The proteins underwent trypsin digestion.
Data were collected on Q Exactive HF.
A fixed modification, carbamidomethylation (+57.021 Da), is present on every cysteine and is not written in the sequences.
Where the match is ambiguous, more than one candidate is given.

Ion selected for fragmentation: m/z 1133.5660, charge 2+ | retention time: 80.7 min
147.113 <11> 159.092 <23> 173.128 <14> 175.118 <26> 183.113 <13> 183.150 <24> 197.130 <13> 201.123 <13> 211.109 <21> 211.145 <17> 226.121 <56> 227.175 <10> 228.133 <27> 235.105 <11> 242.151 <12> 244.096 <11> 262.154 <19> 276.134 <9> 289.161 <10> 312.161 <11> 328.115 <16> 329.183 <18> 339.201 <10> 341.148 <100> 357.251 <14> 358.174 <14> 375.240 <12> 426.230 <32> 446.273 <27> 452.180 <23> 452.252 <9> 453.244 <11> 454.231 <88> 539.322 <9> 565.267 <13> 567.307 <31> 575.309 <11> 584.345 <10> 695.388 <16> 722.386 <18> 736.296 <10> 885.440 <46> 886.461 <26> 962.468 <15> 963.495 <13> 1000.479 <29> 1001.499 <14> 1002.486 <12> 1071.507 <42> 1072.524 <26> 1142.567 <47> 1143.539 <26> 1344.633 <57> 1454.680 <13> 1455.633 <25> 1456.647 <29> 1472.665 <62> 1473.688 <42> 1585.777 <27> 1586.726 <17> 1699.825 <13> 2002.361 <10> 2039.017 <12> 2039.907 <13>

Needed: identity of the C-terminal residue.
Arginine, symbol R.

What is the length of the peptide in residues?
Residues: 19.

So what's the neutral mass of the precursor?
2265.117 Da; that is (m/z − 1.00728) times 2.

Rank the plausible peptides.
VQPQDLIQW(+15.99)AADYFEALSR [highly likely, 90%]

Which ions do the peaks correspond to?
159.092 is imm(W); 175.118 is y1; 211.109 is b2-NH3; 228.133 is b2; 262.154 is y2; 341.148 is int. PQD; 375.240 is y3; 446.273 is y4; 453.244 is b4; 454.231 is int. PQDL; 575.309 is y5; 722.386 is y6; 885.440 is y7; 962.468 is y16-H2O^2; 1000.479 is y8; 1071.507 is y9; 1142.567 is y10; 1344.633 is y11; 1454.680 is y12-H2O; 1455.633 is y12-NH3; 1456.647 is y12-NH3 isotope; 1472.665 is y12; 1585.777 is y13; 2039.017 is y17

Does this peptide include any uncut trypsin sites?
Missed sites: 0.